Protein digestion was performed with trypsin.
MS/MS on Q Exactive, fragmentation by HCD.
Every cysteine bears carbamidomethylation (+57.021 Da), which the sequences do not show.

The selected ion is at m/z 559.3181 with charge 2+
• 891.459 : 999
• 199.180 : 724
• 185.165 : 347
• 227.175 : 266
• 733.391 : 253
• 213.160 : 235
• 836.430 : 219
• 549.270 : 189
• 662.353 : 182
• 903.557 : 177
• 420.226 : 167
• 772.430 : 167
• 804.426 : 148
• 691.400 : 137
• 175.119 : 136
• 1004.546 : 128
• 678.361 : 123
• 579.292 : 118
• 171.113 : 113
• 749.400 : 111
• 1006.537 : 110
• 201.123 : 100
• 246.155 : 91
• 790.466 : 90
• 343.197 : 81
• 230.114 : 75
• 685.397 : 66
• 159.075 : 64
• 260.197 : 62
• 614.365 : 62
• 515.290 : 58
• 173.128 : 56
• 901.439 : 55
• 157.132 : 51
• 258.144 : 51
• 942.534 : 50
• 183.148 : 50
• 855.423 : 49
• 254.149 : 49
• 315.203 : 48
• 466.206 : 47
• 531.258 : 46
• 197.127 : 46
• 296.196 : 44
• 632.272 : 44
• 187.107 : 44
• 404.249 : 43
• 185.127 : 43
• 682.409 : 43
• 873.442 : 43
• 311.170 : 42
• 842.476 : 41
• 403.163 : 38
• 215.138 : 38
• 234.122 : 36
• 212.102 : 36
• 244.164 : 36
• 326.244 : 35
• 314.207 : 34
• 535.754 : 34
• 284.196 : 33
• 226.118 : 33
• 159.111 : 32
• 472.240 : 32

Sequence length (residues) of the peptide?
Residues: 10.

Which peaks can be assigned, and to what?
| m/z | ion |
|---|---|
| 260.197 | y2 +LK |
| 420.226 | y3 +C |
| 549.270 | y4 +E |
| 662.353 | y5 +I |
| 733.391 | y6 +A |
| 804.426 | y7 +A |
| 891.459 | y8 +S |
| 1004.546 | y9 +L |
| 227.175 | b2 +LL |
| 314.207 | b3 +S |
| 531.258 | y4-H2O |
| 873.442 | y8-H2O |
| 296.196 | b3-H2O |
| 199.180 | a2 |
| 157.132 | internal AI-CO |
| 159.075 | internal SA |
| 173.128 | internal LS-CO |
| 185.127 | internal AI |
| 201.123 | internal LS |
| 212.102 | internal SAA-H2O |
| 230.114 | internal SAA |
| 343.197 | internal LSAA |
| 403.163 | internal IEC |

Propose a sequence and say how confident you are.
LLSAAIECLK (99%)

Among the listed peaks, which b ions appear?
b2 and b3.